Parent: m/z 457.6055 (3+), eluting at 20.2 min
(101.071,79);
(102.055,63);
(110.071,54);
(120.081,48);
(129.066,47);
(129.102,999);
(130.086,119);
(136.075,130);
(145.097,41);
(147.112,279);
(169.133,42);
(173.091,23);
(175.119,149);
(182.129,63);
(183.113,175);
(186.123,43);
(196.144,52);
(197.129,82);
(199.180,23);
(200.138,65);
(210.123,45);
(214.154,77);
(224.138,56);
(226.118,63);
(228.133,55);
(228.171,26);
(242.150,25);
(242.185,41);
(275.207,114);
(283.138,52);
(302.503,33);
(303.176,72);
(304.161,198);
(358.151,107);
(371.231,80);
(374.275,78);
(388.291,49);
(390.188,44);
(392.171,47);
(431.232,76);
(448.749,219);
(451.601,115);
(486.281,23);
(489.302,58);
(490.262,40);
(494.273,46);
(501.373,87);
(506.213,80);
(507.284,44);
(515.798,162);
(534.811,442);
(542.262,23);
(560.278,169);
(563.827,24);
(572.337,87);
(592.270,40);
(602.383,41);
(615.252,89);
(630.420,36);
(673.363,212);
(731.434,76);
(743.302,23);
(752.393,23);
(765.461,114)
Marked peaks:
147.112: y(1)
275.207: y(2)
374.275: y(3)
489.302: y(4)
602.383: y(5)
731.434: y(6)
515.798: y(9)^2+
572.337: y(10)^2+
228.133: b(2)
129.102: y(1)-H2O
130.086: y(1)-NH3
507.284: y(9)-NH3^2+
563.827: y(10)-NH3^2+
210.123: b(2)-H2O
494.273: b(5)-H2O
752.393: b(7)-NH3
490.262: b(9)-H2O^2+
101.071: a(1)
200.138: a(2)
451.601: precursor-H2O^3+
371.231: internal-KEI
102.055: E immonium
Best candidate: QVINGKEIDVKK
Conf.: firm
Modified residues: none
Elemental formula: C60H107N17O19
Cleavages seen: 8 of 11
Neutral mass: 1369.795 Da
Order taken from the database: Q1-V2, N4-K6
Probably mixed in: QIIEQAGR (2+), giving y(1) 175.119, b(2) 242.150, y(3) 303.176, y(4) 431.232, y(5) 560.278, y(6) 673.363

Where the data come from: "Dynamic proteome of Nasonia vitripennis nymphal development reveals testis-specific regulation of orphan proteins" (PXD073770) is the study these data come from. Source organism: Nasonia vitripennis. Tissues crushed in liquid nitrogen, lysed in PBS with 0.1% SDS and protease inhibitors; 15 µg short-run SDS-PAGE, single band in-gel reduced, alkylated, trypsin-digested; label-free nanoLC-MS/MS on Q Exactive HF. Enzyme used for proteolysis: trypsin. What were the spectra measured on? Q Exactive HF.